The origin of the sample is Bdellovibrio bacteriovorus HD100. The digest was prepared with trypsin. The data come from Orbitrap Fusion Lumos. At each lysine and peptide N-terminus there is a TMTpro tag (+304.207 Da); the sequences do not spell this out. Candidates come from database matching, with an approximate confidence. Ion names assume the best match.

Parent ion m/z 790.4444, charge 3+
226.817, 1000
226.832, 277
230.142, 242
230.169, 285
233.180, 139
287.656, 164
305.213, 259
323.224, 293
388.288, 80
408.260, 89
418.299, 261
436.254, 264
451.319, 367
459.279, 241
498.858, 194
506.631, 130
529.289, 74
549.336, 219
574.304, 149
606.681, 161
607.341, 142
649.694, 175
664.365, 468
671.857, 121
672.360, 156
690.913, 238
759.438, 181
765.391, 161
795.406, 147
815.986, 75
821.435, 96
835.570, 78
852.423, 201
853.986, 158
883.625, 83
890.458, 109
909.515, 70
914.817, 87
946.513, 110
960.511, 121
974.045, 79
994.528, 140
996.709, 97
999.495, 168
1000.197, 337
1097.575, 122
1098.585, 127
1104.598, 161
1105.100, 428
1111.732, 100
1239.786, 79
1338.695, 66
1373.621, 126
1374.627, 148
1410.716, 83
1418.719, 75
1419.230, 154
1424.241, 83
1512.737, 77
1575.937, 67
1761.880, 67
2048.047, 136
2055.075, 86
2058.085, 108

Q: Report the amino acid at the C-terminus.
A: K, that is, lysine.

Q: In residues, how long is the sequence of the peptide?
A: 12 residues long.

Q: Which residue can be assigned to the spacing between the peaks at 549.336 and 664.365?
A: The residue mass of aspartate (D) is 115.027, which matches the gap of 115.029.

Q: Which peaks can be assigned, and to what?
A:
m/z 451.32: y1 +K
m/z 883.63: y2 +K
m/z 996.71: y3 +I
m/z 498.86: y3²⁺
m/z 1111.73: y4 +D
m/z 1239.79: y5 +Q
m/z 436.25: b1 +M
m/z 549.34: b2 +L
m/z 664.37: b3 +D
m/z 795.41: b4 +M
m/z 852.42: b5 +G
m/z 999.50: b6 +F
m/z 1373.62: b9 +MQD
m/z 408.26: a1
m/z 305.21: cleaved tag
m/z 1374.63: b9+i

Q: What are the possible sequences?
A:
* MLDMGFMQDIKK: 0.99

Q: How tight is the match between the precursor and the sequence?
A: Since the calculated m/z is 790.4452, the error works out to -1.0 ppm.

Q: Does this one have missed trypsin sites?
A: The chain stayed uncut after K11, which makes 1.